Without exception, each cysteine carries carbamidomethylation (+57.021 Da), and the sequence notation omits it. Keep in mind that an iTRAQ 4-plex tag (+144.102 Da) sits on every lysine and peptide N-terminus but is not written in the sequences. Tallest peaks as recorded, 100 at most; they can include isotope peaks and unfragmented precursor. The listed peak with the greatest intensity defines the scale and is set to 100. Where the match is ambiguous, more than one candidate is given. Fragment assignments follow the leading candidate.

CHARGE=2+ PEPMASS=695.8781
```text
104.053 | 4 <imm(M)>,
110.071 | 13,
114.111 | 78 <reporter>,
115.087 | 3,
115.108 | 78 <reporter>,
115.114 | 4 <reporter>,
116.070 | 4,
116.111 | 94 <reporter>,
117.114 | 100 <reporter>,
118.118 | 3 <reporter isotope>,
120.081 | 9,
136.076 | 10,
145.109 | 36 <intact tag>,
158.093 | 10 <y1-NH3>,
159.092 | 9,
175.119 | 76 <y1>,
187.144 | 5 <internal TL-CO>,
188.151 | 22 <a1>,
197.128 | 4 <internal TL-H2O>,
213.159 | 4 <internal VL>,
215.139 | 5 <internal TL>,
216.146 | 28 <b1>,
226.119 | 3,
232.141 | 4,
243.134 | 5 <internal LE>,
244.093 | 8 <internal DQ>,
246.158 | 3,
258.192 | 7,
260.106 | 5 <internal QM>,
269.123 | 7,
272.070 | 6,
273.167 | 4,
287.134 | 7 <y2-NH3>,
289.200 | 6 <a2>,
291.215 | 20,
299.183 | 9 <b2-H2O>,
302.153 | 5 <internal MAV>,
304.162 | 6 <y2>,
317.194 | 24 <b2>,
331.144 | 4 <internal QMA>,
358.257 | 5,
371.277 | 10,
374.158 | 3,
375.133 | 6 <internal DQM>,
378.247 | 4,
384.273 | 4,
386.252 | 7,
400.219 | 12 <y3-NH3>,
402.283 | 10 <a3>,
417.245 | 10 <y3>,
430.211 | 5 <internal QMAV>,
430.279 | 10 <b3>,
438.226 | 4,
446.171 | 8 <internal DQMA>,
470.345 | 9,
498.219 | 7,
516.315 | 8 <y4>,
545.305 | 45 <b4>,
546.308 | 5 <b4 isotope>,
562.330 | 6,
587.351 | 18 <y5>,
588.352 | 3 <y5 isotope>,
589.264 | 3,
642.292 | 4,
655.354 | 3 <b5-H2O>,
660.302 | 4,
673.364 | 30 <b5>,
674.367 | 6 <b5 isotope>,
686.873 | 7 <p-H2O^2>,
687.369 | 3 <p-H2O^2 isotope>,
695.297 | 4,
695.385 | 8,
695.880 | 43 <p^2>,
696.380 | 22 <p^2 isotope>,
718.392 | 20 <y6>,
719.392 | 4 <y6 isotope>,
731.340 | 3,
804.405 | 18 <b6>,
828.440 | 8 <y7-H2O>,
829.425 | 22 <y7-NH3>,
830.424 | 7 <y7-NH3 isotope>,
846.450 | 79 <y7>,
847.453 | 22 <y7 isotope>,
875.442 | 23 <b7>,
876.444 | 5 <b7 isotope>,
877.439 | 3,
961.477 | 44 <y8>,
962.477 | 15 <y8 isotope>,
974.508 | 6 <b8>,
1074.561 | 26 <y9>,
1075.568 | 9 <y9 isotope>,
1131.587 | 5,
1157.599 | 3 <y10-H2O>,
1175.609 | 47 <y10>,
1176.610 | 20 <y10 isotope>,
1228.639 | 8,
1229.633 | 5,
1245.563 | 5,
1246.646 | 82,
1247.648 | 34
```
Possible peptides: {"ATLDQMAVLER": "99%"}
Chemical formula: C56[13C]3H103N16[15N]O19S
Calculated mass: 1389.7408 Da
Error: +0.6 ppm
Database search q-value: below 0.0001
Protein match: Rootletin (Crocc, Q8CJ40)
Location: 1590-1600
Species: Mus musculus
Measured neutral mass: 1389.742 Da

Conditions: Taxonomy: Mus musculus. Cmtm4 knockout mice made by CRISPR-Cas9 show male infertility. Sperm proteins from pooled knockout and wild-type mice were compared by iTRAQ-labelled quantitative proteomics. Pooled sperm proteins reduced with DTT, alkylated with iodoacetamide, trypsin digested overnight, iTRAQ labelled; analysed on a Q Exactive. Conditions of this sample: material: sperm; itraq mix: Cmtm4 knockout and wild type. Protease: trypsin. Source instrument: Q Exactive.